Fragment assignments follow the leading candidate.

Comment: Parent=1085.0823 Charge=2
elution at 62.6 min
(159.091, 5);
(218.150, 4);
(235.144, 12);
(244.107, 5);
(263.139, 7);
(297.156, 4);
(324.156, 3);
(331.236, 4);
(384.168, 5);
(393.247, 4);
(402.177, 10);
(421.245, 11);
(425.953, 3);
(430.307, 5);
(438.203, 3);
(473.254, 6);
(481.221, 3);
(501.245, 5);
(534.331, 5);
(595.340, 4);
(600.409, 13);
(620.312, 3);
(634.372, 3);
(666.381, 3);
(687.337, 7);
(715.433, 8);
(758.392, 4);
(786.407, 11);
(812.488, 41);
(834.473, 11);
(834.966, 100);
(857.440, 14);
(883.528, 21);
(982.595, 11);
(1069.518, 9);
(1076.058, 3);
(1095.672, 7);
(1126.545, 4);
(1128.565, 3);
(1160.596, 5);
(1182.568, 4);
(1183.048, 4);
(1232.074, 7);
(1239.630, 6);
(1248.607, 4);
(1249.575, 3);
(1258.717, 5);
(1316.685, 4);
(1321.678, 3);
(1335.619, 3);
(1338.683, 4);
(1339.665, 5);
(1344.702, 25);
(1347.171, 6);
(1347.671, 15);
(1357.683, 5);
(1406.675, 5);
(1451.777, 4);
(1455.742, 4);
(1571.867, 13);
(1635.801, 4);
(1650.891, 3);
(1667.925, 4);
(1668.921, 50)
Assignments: y2 (218.15) | y3 (331.24) | y4 (430.31) | y6 (600.41) | y7 (715.43) | y8 (812.49) | y9 (883.53) | y10 (982.60) | y11 (1095.67) | y15 (1571.87) | y16 (1668.92) | y16^2+ (834.97) | b2 (244.11) | b5 (501.25) | b13 (1357.68) | y16-18 (1650.89) | b13-18 (1339.67) | a5 (473.25) | internal PPE (324.16) | internal PPESYL (687.34) | W immonium (159.09)
Call: WGVSAPPESYLVAPN[Deamidated]GIVLAK
Reliability: firm, 99%
Molecular formula: C102H157N23O29 | Calculated monoisotopic mass: 2168.1518 Da | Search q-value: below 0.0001 | Observed mass: 2168.150 Da | Order not shown by the fragments: W1-G2, V3-A5, P7-Y10, G16-I17, A20-K21

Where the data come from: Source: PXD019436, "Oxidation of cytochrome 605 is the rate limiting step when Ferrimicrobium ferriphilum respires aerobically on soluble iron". The sample derives from Ferrimicrobium acidiphilum DSM 19497. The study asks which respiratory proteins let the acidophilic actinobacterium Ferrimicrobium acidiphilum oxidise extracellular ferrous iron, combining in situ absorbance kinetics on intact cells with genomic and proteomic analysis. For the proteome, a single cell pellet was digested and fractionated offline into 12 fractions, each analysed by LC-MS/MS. Experimental condition: strain: DSM 19497; material: cells. Enzyme used for proteolysis: trypsin. Spectra from Orbitrap Fusion, fragmentation method HCD.